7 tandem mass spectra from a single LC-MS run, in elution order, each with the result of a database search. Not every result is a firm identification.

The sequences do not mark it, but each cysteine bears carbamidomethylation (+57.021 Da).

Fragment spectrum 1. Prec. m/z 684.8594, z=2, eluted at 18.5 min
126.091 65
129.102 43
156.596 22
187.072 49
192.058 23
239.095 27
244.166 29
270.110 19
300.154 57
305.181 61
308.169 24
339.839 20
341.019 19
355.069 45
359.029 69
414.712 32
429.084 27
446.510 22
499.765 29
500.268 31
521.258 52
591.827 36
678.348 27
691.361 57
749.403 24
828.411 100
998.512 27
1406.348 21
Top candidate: GELAK(ac)HAVSEGTK 99%
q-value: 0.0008; Measured neutral mass: 1367.704 Da
Fragment annotation: [(126.09, "immonium K(ac)-NH3"), (129.10, "y1-H2O"), (187.07, "b2"), (300.15, "b3"), (305.18, "y3"), (308.17, "internal-K(ac)H"), (414.71, "y8++"), (499.77, "y9++"), (500.27, "y9++ 13C"), (521.26, "y5"), (591.83, "y11++"), (678.35, "b6"), (691.36, "y7"), (749.40, "b7"), (828.41, "y8"), (998.51, "y9")]

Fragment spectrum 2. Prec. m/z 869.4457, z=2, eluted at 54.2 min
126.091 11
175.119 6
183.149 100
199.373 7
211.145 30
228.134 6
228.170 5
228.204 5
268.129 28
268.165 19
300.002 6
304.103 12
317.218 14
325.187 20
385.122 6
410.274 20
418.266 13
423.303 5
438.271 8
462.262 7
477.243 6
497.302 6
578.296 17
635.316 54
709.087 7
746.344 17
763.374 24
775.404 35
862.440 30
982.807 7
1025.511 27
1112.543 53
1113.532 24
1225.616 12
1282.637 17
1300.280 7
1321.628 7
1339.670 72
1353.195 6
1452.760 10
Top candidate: STPIGGLSYVQGCTK(ac)K 90%; or STPIGGLSYVQGCTKK(ac) 5%
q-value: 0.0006; Measured neutral mass: 1736.877 Da
Fragment annotation under the best match: [(126.09, "immonium K(ac)-NH3"), (183.15, "internal-PI-CO"), (211.15, "internal-PI"), (228.13, "internal-VQ"), (268.13, "b3-H2O"), (268.17, "internal-PIG"), (317.22, "y2"), (325.19, "internal-PIGG"), (418.27, "y3"), (438.27, "internal-PIGGL"), (578.30, "y4"), (635.32, "y5"), (746.34, "y6-NH3"), (763.37, "y6"), (775.40, "y14++"), (862.44, "y7"), (1025.51, "y8"), (1112.54, "y9"), (1225.62, "y10"), (1282.64, "y11"), (1339.67, "y12"), (1452.76, "y13")]

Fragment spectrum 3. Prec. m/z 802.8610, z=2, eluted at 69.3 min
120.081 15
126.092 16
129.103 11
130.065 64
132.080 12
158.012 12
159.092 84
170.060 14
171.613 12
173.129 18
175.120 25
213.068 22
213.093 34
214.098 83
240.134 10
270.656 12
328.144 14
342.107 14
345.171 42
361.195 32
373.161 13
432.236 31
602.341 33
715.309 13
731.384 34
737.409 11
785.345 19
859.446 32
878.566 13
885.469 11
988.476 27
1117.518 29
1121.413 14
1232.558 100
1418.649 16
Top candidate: WWDEEQEK(ac)AWR 99%
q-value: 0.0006; Measured neutral mass: 1603.707 Da
Fragment annotation: [(126.09, "immonium K(ac)-NH3"), (159.09, "immonium W"), (175.12, "y1"), (345.17, "a2"), (361.20, "y2"), (373.16, "b2"), (432.24, "y3"), (602.34, "y4"), (731.38, "y5"), (859.45, "y6"), (988.48, "y7"), (1117.52, "y8"), (1232.56, "y9"), (1418.65, "y10")]

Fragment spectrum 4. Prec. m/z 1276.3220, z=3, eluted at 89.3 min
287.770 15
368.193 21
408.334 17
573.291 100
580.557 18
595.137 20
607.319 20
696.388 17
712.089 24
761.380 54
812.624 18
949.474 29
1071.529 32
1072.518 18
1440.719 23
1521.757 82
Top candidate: ELLAQCQQSLAQAM(ox)TEVEAVLGLLEAAGALSPGERR isolated at M+1 35%
Measured neutral mass: 3825.944 Da (M+1 peak)
Fragment annotation: [(607.32, "y12++")]

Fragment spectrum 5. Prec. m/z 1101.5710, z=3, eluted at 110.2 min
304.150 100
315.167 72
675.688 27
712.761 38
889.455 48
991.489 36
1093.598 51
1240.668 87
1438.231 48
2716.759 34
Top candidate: SVQLPDGGWGLHIEDK(ac)STVFGTALNYVSLR isolated at M+1 60%
Measured neutral mass: 3301.691 Da (M+1 peak)
Fragment annotation: [(315.17, "b3"), (1093.60, "y10"), (1240.67, "y11")]

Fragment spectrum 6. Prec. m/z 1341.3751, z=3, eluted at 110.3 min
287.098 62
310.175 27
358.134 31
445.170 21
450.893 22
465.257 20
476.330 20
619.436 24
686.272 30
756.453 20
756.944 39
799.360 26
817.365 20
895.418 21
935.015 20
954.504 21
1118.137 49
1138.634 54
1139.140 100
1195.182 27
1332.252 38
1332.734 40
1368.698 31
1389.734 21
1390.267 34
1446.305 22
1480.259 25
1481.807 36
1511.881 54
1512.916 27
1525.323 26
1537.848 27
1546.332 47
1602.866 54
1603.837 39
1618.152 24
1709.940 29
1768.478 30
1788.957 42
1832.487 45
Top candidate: DGNASGTTLLEALDCILPPTRPTDK(ac)PLRLPLQ(deam)DVYK isolated at M+1 90%
Measured neutral mass: 4021.103 Da (M+1 peak)
Fragment annotation: [(287.10, "b3"), (310.18, "y2"), (358.13, "b4"), (445.17, "b5"), (686.27, "b8-H2O"), (756.94, "y12++"), (799.36, "b9-H2O"), (817.37, "b9"), (1139.14, "y19++"), (1332.25, "y22++"), (1389.73, "y23++"), (1446.31, "y24++"), (1481.81, "y25++"), (1546.33, "y26++"), (1602.87, "y27++"), (1709.94, "y29++"), (1788.96, "y31++"), (1832.49, "y32++")]

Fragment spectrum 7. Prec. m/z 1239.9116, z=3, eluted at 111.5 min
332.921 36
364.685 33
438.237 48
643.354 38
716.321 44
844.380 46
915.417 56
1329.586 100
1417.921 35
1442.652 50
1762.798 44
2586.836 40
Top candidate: DAIN(deam)QGMDEELERDEK(ac)VFLLGEEVAQYDGAYK 30%; or DAINQGMDEELERDEK(ac)VFLLGEEVAQYDGAYK isolated at M+1 20%; or DAINQ(deam)GMDEELERDEK(ac)VFLLGEEVAQYDGAYK 10%
Measured neutral mass: 3716.713 Da
Fragment annotation under the best match: [(438.24, "y4"), (716.32, "y6"), (844.38, "y7"), (915.42, "y8"), (1329.59, "y12")]

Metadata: The sample was sourced from Homo sapiens. Digestion of the proteins employed trypsin. The mass spectrometer was Q Exactive HF.